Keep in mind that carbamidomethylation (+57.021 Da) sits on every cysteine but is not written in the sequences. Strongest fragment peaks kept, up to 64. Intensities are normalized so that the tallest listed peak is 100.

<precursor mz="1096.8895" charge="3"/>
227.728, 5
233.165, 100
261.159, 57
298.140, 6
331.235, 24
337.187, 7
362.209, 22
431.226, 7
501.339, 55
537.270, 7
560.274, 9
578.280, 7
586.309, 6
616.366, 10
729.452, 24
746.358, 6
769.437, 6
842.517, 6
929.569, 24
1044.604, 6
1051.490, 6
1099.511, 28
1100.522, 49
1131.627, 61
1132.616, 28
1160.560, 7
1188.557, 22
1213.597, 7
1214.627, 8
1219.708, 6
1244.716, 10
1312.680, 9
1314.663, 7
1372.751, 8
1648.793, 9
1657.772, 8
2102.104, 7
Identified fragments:
m/z 233.17: a(2)
m/z 1131.63: y(11)
m/z 261.16: b(2)
m/z 501.34: y(5)
m/z 729.45: y(7)
m/z 331.24: y(3)
m/z 929.57: y(9)
m/z 1188.56: b(11)
m/z 362.21: b(3)
m/z 616.37: y(6)
m/z 1244.72: y(12)
m/z 560.27: b(5)-H2O
m/z 1312.68: y(24)^2+
m/z 1372.75: y(13)
m/z 1160.56: a(11)
m/z 578.28: b(5)
m/z 431.23: b(4)-H2O
m/z 1044.60: y(10)
m/z 1051.49: b(10)
Match: LFTSESVTEGHPDKICDQISDSILDGLIAK (prob. 0.90)
Modifications: only the fixed ones | Formula: C142H230N36O51S | Theoretical neutral mass: 3287.6231 Da | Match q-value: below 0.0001 | Protein: Methionine adenosyltransferase (metK, A0ACD4BAM5) | Residues: 6-35 | Neutral mass: 3287.647 Da

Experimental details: The sample was prepared from Microbacterium sp. Sample details: strain: HG3. The protease here was trypsin. Acquisition instrument: Q Exactive HF.